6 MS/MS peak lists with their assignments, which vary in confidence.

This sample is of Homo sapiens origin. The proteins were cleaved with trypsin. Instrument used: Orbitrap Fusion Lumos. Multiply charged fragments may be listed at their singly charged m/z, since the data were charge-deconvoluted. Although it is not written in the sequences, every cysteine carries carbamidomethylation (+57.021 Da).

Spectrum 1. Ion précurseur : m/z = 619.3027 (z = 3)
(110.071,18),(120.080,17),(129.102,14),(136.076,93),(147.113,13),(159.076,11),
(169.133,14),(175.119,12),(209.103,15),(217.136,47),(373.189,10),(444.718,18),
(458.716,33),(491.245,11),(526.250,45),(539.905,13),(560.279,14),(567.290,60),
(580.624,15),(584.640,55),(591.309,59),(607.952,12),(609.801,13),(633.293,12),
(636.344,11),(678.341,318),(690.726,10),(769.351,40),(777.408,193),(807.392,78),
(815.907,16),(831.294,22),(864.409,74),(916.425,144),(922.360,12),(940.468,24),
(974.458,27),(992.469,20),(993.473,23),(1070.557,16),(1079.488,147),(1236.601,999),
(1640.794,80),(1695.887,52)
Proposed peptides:
1. SQERPGNFYVSSESIR	strong, 90%
Theoretical neutral mass: 1854.8860 Da
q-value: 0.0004
Protein match: Phosphoinositide 3-kinase adapter protein 1 (PIK3AP1, Q6ZUJ8)
Residues whose order the peaks leave open: S1-Q2, E3-N7, S12-I15
What each peak is:
- 175.119: y1
- 591.309: y5
- 678.341: y6
- 777.408: y7
- 940.468: y8
- 1640.794: y14
- 769.351: b7
- 916.425: b8
- 458.716: b8 2+
- 1079.488: b9
- 633.293: b11 2+
- 120.080: F immonium
- 136.076: Y immonium

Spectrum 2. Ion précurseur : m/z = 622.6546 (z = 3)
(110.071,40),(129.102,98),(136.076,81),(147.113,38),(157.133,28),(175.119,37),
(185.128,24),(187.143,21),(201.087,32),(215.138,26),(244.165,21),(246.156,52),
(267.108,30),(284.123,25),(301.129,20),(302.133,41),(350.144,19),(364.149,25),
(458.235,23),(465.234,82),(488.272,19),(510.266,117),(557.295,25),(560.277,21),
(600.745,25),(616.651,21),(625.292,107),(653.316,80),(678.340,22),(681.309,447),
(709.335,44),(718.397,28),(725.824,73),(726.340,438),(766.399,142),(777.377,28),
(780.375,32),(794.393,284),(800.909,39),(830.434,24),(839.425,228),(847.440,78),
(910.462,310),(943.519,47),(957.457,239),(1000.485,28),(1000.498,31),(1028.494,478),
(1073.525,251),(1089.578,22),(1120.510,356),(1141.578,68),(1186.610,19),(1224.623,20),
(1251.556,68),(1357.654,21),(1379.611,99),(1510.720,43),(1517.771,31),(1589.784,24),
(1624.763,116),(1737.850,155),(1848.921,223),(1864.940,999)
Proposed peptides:
1. KLNYEENKEESLLEK	strong, 90%
Theoretical neutral mass: 1864.9418 Da
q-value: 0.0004
Protein match: Structural maintenance of chromosomes protein 2 (SMC2, O95347)
Residues whose order the peaks leave open: Y4-E6, E10-E14
What each peak is:
- 147.113: y1
- 718.397: y6
- 847.440: y7
- 488.272: y8 2+
- 1089.578: y9
- 1510.720: y12
- 1624.763: y13
- 1737.850: y14
- 777.377: b6
- 510.266: b8 2+
- 129.102: y1-H2O
- 616.651: p-H2O 3+
- 136.076: Y immonium

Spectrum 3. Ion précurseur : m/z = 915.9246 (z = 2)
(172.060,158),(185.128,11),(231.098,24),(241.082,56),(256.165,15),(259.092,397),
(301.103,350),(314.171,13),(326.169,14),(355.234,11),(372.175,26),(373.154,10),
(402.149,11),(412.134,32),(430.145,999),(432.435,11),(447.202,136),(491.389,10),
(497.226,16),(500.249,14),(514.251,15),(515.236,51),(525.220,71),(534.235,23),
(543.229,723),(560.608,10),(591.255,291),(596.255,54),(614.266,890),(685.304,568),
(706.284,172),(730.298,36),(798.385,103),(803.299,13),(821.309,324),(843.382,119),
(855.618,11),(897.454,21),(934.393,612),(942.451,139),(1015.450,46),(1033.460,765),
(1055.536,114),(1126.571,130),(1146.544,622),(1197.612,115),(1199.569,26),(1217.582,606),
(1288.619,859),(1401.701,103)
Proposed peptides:
1. EERQAYLTNEYMQR	weak, 60%
What each peak is:
- 1217.582: y9
- 1288.619: y10
- 259.092: b2
- 1199.569: y9-H2O
- 241.082: b2-H2O
- 231.098: a2

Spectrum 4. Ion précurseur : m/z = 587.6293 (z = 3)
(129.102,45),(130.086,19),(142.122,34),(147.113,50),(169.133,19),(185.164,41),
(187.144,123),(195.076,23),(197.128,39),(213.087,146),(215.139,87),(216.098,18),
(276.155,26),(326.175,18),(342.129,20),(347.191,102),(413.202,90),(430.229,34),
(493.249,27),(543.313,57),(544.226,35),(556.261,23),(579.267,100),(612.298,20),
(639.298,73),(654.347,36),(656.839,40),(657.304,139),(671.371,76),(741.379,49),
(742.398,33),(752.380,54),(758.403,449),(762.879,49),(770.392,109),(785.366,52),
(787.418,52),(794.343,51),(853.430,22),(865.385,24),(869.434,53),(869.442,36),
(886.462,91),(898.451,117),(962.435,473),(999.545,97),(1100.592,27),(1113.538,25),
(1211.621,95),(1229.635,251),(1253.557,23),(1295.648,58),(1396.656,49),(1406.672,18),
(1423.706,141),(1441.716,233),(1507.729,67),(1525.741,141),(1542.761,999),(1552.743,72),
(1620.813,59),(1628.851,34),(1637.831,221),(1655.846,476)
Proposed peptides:
1. KEGFRSTGQPWQPDK	strong, 90%
Theoretical neutral mass: 1759.8642 Da
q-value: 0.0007
Protein match: Nesprin-1 (SYNE1, Q8NF91)
Residues whose order the peaks leave open: K1-E2, G3-G8, P10-D14
What each peak is:
- 147.113: y1
- 770.392: y6
- 898.451: y7
- 752.380: y13 2+
- 129.102: y1-H2O
- 130.086: y1-NH3
- 741.379: b13-H2O 2+

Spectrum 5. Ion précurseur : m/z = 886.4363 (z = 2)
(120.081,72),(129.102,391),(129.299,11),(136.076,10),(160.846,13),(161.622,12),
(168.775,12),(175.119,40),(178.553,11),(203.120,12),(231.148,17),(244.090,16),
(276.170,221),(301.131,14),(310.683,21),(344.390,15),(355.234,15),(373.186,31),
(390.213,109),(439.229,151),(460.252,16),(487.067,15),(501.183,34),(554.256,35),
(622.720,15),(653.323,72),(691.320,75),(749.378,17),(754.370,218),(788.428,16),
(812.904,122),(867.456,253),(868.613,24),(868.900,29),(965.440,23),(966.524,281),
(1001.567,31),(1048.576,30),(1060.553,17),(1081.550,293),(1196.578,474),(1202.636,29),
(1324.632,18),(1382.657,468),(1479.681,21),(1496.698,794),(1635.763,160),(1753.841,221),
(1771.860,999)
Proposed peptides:
1. FKNWDDVLTVDYTR	very strong, 99%
Theoretical neutral mass: 1770.8577 Da
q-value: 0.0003
Protein match: Protein flightless-1 homolog (FLII, Q13045)
Residues whose order the peaks leave open: none
What each peak is:
- 175.119: y1
- 439.229: y3
- 554.256: y4
- 653.323: y5
- 754.370: y6
- 867.456: y7
- 966.524: y8
- 1081.550: y9
- 1196.578: y10
- 1382.657: y11
- 812.904: y13 2+
- 276.170: b2
- 390.213: b3
- 691.320: b5
- 1496.698: b12
- 373.186: b3-NH3
- 1479.681: b12-NH3
- 1771.860: p
- 301.131: int. NW
- 120.081: F immonium
- 136.076: Y immonium

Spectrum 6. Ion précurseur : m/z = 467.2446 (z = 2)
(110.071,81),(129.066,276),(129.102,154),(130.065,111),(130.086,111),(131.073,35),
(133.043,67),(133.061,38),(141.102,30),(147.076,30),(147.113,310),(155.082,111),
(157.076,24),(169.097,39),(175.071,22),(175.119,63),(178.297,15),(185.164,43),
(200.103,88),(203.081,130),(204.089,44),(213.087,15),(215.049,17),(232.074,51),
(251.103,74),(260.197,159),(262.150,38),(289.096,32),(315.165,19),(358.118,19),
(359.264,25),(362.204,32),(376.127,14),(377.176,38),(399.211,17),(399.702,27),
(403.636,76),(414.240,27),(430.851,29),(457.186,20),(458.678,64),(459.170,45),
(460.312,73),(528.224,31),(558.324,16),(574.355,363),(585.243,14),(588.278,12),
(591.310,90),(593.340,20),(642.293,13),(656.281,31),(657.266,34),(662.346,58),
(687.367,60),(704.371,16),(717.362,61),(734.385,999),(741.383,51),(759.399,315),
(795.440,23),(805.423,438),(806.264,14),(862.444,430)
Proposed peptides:
1. AGACNTVIK	very strong, 99%
Theoretical neutral mass: 932.4750 Da
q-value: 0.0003
Protein match: Sarcoplasmic/endoplasmic reticulum calcium ATPase 3 (ATP2A3, Q93084)
Residues whose order the peaks leave open: none
What each peak is:
- 147.113: y1
- 260.197: y2
- 359.264: y3
- 460.312: y4
- 574.355: y5
- 734.385: y6
- 805.423: y7
- 862.444: y8
- 129.066: b2
- 200.103: b3
- 129.102: y1-H2O
- 130.086: y1-NH3
- 717.362: y6-NH3
- 656.281: b7-H2O
- 657.266: b7-NH3
- 232.074: int. AC
- 289.096: int. GAC
- 315.165: int. NTV
- 358.118: int. CNT-H2O
- 376.127: int. CNT
- 133.043: C(cam) immonium